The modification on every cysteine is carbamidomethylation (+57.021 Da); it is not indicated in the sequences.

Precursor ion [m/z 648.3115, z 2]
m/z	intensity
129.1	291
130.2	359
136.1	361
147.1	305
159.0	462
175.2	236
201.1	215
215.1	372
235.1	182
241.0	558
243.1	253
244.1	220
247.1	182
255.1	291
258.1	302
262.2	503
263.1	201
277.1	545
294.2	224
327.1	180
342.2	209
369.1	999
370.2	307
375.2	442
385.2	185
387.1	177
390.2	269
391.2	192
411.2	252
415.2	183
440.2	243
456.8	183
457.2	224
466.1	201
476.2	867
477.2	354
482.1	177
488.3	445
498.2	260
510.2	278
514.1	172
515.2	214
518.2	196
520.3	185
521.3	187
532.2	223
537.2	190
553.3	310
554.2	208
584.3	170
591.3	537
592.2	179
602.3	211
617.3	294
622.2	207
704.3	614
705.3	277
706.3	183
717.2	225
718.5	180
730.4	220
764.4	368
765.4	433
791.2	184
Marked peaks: y1 +K at 147.1 | y2 +D at 262.2 | y3 +I at 375.2 | y4 +L at 488.3 | y5 +E at 617.3 | y6 +F at 764.4 | b2 +(-17.03)-QE at 241.0 | b3 +Q at 369.1 | b4 +Y at 532.2 | y1-18 at 129.1 | b4-18 at 514.1 | b4-17 at 515.2 | b6-17 at 791.2 | imm Y at 136.1 | b3 isotope at 370.2
Potential peptides:
1) (-17.03)-QEQYFELIDK (99%)
Modified residues: cyclisation to pyroglutamate on the N-terminus | Calculated monoisotopic mass: 1294.6081 Da | Precursor mass error: +0.2 ppm | Bond coverage: 8 of 9 | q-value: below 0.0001 | Protein match: Uncharacterized protein (Tery_3366, Q10Z56) | Protein positions: 6-15 | Precursor neutral mass: 1294.608 Da | Order not fixed by the main ion series: Q1-E2

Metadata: The sample under study is from Trichodesmium erythraeum IMS101. Peptides were produced with trypsin as the protease. The instrument used was Orbitrap Fusion. Fragment tolerance: 0.5 m/z.